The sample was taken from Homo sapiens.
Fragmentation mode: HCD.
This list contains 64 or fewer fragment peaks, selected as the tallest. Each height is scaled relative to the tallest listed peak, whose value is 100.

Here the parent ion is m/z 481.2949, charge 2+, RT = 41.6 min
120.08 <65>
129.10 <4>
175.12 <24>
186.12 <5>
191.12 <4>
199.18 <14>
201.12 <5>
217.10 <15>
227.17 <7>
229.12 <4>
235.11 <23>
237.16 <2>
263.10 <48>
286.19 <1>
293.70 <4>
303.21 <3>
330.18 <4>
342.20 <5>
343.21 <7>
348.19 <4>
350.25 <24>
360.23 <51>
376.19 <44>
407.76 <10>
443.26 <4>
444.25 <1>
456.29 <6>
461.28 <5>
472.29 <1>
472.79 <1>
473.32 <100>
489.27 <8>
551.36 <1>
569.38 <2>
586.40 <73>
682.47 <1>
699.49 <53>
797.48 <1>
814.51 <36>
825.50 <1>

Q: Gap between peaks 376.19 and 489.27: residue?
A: The spacing comes out at 113.08. That corresponds to leucine or isoleucine (L/I), residue mass 113.08.

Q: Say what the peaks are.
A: 473.32 y4, 586.40 y5, 120.08 F immonium, 699.49 y6, 360.23 y3, 263.10 b2, 376.19 b3, 814.51 y7, 175.12 y1, 350.25 y6²⁺, 235.11 a2, 199.18 int LL-CO, 407.76 y7²⁺, 489.27 b4, 227.17 int LL, 343.21 y3-NH3, 456.29 y4-NH3, 201.12 int DL-CO, 342.20 int DLL, 461.28 a4, 186.12 int GK, 229.12 int DL, 293.70 y5²⁺, 348.19 a3, 303.21 y2, 237.16 y4²⁺, 569.38 y5-NH3, 472.79 precursor-H2O²⁺ iso1, 797.48 y7-NH3, 472.29 precursor-H2O²⁺, 286.19 y2-NH3

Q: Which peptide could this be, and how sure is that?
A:
- FDLLIGKR [99%]

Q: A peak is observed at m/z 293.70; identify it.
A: The peak at m/z 293.70 is assigned to y5²⁺, which represents the last 5 residues (LIGKR), charge 2+.

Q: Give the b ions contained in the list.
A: b2, b3 and b4.

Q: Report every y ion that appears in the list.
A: y1, y2, y3, y4, y5, y6 and y7.